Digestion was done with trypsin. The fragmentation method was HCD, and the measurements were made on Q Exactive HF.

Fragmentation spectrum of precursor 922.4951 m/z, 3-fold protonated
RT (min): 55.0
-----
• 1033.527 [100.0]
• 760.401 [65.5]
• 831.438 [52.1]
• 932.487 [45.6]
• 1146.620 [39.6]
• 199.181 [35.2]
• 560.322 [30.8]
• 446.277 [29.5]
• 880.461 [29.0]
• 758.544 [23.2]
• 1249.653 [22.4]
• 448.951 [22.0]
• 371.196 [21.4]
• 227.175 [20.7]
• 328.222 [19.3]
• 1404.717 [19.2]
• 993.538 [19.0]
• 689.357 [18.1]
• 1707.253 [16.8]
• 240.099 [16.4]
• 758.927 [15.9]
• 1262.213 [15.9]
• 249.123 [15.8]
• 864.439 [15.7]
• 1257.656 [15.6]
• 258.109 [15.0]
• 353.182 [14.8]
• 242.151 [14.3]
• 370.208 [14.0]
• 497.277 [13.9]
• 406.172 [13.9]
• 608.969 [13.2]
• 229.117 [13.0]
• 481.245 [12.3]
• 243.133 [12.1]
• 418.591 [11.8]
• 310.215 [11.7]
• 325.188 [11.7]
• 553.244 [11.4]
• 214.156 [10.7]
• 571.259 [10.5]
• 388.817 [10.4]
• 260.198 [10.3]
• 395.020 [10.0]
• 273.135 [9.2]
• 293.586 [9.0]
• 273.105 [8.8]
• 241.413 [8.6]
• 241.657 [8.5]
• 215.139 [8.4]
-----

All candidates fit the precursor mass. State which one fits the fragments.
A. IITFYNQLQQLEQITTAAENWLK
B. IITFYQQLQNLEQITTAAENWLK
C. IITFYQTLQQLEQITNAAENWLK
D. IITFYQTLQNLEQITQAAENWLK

IITFYNQLQQLEQITTAAENWLK, candidate A. Ion types: b and y; matched: 14 for A, 12 for B, 8 for C and 8 for D.

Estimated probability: 99%
Assignments: y2+ = 260.20 | y3+ = 446.28 | y4+ = 560.32 | y5+ = 689.36 | y6+ = 760.40 | y7+ = 831.44 | y8+ = 932.49 | y9+ = 1033.53 | y10+ = 1146.62 | b2+ = 227.18 | b3+ = 328.22 | b7+ = 880.46 | b8+ = 993.54 | b10+ = 1249.65 | y11-NH3+ = 1257.66 | b3-H2O+ = 310.22 | a2+ = 199.18 | int QL-CO = 214.16 | int IT = 215.14 | int EQ-H2O = 240.10 | int QL = 242.15 | int LE = 243.13 | int TF = 249.12 | int EQ = 258.11 | int QLE-H2O = 353.18 | int QLQ = 370.21 | int QLE = 371.20 | int YNQ = 406.17 | int FYNQ = 553.24